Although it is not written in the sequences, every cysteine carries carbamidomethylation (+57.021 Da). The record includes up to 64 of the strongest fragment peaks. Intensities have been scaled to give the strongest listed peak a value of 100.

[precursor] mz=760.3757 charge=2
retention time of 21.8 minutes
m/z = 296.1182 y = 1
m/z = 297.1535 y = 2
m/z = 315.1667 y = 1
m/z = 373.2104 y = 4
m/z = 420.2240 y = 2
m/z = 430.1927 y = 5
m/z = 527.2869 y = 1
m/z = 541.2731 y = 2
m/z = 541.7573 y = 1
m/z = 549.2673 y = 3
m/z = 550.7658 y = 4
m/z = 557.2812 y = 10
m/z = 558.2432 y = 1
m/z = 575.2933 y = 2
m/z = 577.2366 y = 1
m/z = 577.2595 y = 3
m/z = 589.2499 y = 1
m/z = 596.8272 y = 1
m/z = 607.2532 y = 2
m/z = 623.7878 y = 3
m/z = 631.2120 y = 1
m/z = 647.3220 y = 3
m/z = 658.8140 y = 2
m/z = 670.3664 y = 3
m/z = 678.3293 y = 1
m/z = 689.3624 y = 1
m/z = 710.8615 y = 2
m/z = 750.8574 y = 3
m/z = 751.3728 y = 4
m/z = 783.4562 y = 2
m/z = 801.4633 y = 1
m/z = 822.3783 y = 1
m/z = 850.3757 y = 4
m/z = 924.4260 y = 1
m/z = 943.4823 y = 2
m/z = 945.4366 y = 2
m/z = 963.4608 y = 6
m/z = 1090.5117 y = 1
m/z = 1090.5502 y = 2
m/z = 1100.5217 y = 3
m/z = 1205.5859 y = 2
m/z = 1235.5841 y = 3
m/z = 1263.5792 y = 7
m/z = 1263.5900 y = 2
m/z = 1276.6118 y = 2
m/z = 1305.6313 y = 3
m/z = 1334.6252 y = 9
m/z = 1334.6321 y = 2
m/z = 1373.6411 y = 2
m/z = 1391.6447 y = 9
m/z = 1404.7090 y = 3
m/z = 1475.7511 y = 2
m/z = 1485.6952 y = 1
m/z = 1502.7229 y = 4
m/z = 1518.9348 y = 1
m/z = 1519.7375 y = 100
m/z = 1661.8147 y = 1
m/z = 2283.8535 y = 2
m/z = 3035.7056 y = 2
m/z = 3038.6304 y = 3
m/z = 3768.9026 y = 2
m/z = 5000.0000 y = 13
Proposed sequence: no reliable match
Observed mass: 1518.737 Da

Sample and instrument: Sample from Mus musculus. Sample conditions: material: bone marrow myeloma cells; treatment: immunoprecipitation with anti-YBX1 antibody; extract: YBX1 immunoprecipitate, in-gel trypsin digest. Enzyme: trypsin. The fragmentation method was CID, and the measurements were made on Q Exactive HF.